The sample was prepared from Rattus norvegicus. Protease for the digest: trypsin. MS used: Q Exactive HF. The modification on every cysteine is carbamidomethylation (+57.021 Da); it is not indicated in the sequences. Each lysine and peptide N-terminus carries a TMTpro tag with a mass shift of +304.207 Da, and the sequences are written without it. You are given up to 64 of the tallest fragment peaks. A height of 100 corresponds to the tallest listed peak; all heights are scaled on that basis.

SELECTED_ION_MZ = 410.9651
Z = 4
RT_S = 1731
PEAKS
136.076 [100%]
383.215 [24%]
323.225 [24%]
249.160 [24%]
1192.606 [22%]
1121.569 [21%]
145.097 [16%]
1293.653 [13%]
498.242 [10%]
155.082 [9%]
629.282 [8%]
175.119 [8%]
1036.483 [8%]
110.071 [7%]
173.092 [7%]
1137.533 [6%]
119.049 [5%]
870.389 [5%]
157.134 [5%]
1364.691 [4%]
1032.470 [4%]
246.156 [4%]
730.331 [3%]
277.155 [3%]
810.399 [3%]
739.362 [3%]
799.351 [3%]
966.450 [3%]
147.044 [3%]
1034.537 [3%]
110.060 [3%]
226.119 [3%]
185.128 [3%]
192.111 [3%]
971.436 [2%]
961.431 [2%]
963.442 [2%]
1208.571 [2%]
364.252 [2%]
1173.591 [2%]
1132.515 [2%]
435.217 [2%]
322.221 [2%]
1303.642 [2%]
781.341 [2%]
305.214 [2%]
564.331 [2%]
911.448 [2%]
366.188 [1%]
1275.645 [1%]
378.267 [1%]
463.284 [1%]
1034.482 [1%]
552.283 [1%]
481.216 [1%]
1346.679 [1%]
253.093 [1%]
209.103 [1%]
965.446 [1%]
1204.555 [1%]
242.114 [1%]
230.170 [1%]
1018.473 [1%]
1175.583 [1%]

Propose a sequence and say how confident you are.
  YLATASTMDHAR (confident)

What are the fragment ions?
imm H 110.071 | imm Y 136.076 | internal AT-CO 145.097 | internal AT-H2O 155.082 | internal LA-CO 157.134 | internal AT 173.092 | y1 175.119 | internal LA 185.128 | y3(2+) 192.111 | internal HA 209.103 | y2 246.156 | internal DH 253.093 | tag ion 305.214 | y3-NH3 366.188 | y3 383.215 | y4-NH3 481.216 | y4 498.242 | y5 629.282 | y6 730.331 | y7-H2O 799.351 | y8-H2O 870.389 | y9-H2O 971.436